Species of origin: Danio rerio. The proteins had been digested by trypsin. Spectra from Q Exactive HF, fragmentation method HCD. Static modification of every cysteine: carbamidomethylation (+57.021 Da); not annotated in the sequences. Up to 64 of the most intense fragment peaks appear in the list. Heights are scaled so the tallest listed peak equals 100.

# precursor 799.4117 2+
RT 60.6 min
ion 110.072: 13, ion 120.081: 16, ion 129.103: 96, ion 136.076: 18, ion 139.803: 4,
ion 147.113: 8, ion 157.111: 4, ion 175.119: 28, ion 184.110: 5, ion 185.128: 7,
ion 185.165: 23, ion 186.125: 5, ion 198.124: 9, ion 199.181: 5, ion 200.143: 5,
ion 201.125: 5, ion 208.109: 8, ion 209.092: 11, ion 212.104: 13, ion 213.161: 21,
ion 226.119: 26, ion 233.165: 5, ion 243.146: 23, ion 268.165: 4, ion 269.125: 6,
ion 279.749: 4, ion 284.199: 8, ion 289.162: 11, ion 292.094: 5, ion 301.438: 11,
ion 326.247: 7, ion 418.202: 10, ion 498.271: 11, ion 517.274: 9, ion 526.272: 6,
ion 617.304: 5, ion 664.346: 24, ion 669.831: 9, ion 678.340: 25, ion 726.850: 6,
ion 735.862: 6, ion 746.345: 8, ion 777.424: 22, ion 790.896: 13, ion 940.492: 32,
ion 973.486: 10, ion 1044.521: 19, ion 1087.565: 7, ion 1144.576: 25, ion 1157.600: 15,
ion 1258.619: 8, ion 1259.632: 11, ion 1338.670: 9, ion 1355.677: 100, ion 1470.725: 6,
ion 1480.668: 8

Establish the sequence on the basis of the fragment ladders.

Neutral precursor mass: 1596.809 Da, from m/z 799.4117 at charge 2+.

The y series is read from the C-terminus and starts from water plus a proton (19.018):
y1 175.119: +156.101 = R
y? 289.162: +114.043 = maybe N, or G + G
y? 418.202: +129.040 = E
y? 517.274: +99.072 = V
y? 664.346: +147.072 = F
y? 777.424: +113.078 = L/I
y? 940.492: +163.068 = Y
y? 1087.565: +147.073 = F
y? 1144.576: +57.011 = G
y? 1258.619: +114.043 = N
y? 1355.677: +97.058 = P
From the final y ion to the whole peptide (MH+): 242.14 = possibly E + L/I, or K + N

These singly charged ions give only part of the sequence: {242.14}PNGFYLFVE{114.043}R. L is written for L/I.

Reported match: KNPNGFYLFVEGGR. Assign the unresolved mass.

The gap of 242.14 is KN, calculated 242.138.
The gap of 114.043 is GG, calculated 114.043.
Peptide mass: 1596.805 Da (calculated).

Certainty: 0.99
Ion assignments: 175.119 y1; 289.162 y3; 418.202 y4; 517.274 y5; 664.346 y6; 777.424 y7; 940.492 y8; 1087.565 y9; 1144.576 y10; 1258.619 y11; 1355.677 y12; 678.340 y12++; 243.146 b2; 669.831 y12-NH3++; 726.850 y13-NH3++; 226.119 b2-NH3; 790.896 precursor-NH3++; 184.110 internal NP-CO; 212.104 internal NP; 269.125 internal PNG; 120.081 imm. F; 136.076 imm. Y; 1259.632 y11 M+1